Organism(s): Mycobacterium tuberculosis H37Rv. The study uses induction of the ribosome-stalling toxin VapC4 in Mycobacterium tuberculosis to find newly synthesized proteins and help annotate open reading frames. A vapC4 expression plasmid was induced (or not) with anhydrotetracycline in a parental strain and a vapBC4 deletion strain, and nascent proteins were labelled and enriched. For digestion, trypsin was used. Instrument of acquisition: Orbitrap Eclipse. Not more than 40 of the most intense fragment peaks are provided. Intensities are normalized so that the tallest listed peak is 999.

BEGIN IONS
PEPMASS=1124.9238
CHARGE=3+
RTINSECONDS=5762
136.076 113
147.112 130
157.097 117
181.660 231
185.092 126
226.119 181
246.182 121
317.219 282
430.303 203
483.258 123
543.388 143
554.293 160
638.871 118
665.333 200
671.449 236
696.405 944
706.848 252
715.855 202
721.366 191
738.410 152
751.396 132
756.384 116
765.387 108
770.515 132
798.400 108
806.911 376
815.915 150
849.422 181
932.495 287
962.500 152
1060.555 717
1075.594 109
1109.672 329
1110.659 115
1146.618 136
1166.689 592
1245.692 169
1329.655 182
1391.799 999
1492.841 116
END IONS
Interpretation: SPLGQALAGHQPGDTVTYSTPQGPNQVQLLAVK [high, 99%]
Formula: C148H238N42O48
Monoisotopic mass: 3371.7474 Da
Precursor mass error: +0.7 ppm
Cleavages seen: 21 of 32
Organism: Mycobacterium tuberculosis
Measured neutral mass: 3371.750 Da
Peak identities: y1 at 147.112; y2 at 246.182; y3 at 317.219; y4 at 430.303; y5 at 543.388; y6 at 671.449; y7 at 770.515; y10 at 1109.672; y11 at 1166.689; y13 at 1391.799; y13 2+ at 696.405; y14 at 1492.841; b2 at 185.092; b5 at 483.258; b6 at 554.293; b8 at 738.410; b10 at 932.495; b11 at 1060.555; b14 at 1329.655; b14 2+ at 665.333; b15 2+ at 715.855; b16 2+ at 765.387; b17 2+ at 815.915; b15-H2O 2+ at 706.848; b16-H2O 2+ at 756.384; b17-H2O 2+ at 806.911; a2 at 157.097; int(QP) at 226.119; Y immonium at 136.076